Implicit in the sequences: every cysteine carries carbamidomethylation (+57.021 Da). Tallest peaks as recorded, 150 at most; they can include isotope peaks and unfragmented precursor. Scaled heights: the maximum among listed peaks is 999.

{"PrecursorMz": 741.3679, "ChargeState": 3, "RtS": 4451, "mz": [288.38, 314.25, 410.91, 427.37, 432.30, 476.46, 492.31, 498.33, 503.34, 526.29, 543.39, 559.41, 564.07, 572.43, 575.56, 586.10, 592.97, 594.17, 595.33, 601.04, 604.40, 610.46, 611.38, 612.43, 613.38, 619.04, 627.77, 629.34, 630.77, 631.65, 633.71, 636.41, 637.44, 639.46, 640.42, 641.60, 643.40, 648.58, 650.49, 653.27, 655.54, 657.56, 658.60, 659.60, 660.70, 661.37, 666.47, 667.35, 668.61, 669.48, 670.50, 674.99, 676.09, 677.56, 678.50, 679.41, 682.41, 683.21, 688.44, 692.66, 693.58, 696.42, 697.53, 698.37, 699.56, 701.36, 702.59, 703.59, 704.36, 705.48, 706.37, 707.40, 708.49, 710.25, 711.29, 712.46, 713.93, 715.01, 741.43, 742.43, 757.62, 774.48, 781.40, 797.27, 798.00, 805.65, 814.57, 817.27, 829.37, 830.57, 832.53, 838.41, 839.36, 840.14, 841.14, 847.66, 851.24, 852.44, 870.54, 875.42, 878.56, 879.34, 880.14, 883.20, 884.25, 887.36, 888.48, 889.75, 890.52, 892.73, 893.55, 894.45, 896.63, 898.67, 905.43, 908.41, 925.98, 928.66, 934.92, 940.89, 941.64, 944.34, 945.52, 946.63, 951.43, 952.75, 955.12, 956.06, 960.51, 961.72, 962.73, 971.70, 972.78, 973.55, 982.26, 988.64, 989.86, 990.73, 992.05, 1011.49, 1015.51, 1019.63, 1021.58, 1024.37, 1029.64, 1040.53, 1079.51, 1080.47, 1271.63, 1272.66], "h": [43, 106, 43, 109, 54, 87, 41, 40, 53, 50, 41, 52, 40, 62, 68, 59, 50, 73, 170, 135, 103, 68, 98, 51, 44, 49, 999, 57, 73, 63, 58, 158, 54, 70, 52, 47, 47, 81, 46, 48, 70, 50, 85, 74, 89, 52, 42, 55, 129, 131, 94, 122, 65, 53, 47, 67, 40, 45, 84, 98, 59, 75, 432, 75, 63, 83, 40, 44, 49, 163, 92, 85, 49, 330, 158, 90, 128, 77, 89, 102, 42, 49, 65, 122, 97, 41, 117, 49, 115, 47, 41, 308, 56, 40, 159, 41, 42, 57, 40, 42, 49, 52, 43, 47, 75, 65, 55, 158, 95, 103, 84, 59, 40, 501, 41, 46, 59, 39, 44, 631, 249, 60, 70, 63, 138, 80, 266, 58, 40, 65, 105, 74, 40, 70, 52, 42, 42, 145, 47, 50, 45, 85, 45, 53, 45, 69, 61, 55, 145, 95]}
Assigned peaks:
627.77,b(13)-H2O^2+ or b(13)-NH3^2+
898.67,y(16)^2+
697.53,y(12)^2+
710.25,y(5)
838.41,y(6)
955.12,y(17)^2+
595.33,y(4)
841.14,y(15)^2+
711.29,y(5) iso1
636.41,b(13)^2+
1271.63,b(13)
951.43,y(7)
601.04,b(12)^2+
797.27,y(14)^2+
674.99,y(18)^3+
814.57,b(16)^2+
829.37,b(8)
427.37,b(4)
314.25,b(3)
604.40,y(10)^2+
611.38,b(6)-H2O
1272.66,b(13) iso1
476.46,y(7)^2+
688.44,y(12)-H2O^2+
1079.51,y(9)
629.34,b(6)
839.36,y(6) iso1
432.30,y(3)
612.43,b(6)-H2O iso1
830.57,b(8) iso1
1015.51,b(10)
Matches: {"[+27.9949]-TALLDSLSGEKGALQDYQER": "medium"}
Precursor neutral mass: 2221.082 Da

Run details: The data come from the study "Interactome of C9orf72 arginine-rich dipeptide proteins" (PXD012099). Origin (species): Drosophila melanogaster. Sample details: material: brain (adult neurons); genotype: elavGS-driven polyPR (90-100 repeats) with GSTAP tag; treatment: bait: polyPR; extract: tandem affinity purification (GSTAP). Enzyme used for proteolysis: trypsin. MS instrument: LTQ Orbitrap Velos | fragmentation: CID. Fragment masses are of low resolution, good to about 0.5 m/z.